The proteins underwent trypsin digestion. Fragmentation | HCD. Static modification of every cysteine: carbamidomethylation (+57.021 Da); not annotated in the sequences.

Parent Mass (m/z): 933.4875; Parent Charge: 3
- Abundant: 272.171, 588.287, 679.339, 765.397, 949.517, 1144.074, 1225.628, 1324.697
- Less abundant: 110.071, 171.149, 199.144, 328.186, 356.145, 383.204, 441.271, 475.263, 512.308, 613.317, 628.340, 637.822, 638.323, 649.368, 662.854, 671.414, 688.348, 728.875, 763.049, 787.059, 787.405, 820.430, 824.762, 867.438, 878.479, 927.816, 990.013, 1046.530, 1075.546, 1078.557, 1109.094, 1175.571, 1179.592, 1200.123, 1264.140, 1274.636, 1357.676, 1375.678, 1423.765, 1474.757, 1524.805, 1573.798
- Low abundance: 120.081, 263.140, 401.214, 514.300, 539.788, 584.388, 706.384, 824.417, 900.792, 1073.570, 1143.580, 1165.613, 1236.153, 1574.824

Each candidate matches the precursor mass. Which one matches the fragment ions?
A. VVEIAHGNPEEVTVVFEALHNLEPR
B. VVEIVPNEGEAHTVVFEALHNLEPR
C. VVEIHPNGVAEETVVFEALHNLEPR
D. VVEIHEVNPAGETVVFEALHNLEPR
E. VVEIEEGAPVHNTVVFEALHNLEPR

VVEIAHGNPEEVTVVFEALHNLEPR, candidate A. b and y ions that find a matching peak: 40 for A, 30 for B, 30 for C, 31 for D and 30 for E.

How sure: near certain, 99%
Ion assignments:
110.071 immonium H
120.081 immonium F
171.149 a(2)
199.144 b(2)
272.171 y(2)
328.186 b(3)
356.145 internal PEE
383.204 y(6)(2+)
401.214 y(3)
441.271 b(4)
475.263 y(8)(2+)
512.308 b(5)
514.300 y(4)
539.788 y(9)(2+)
588.287 b(11)(2+)
613.317 y(10)(2+)
628.340 y(5)
637.822 b(12)(2+)
638.323 b(12)(2+) M+1
649.368 b(6)
662.854 y(11)(2+)
679.339 b(13)-H2O(2+)
688.348 b(13)(2+)
706.384 b(7)
728.875 b(14)-H2O(2+)
765.397 y(6)
787.405 b(15)(2+)
820.430 b(8)
867.438 y(23)(3+)
878.479 y(7)
927.816 parent-NH3(3+)
949.517 y(8)
990.013 y(17)(2+)
1046.530 b(10)
1075.546 y(19)(2+)
1078.557 y(9)
1144.074 y(20)(2+)
1175.571 b(11)
1179.592 y(21)(2+)
1225.628 y(10)
1236.153 y(22)(2+)
1264.140 b(23)(2+)
1274.636 b(12)
1324.697 y(11)
1357.676 b(13)-H2O
1375.678 b(13)
1423.765 y(12)
1474.757 b(14)
1524.805 y(13)
1573.798 b(15)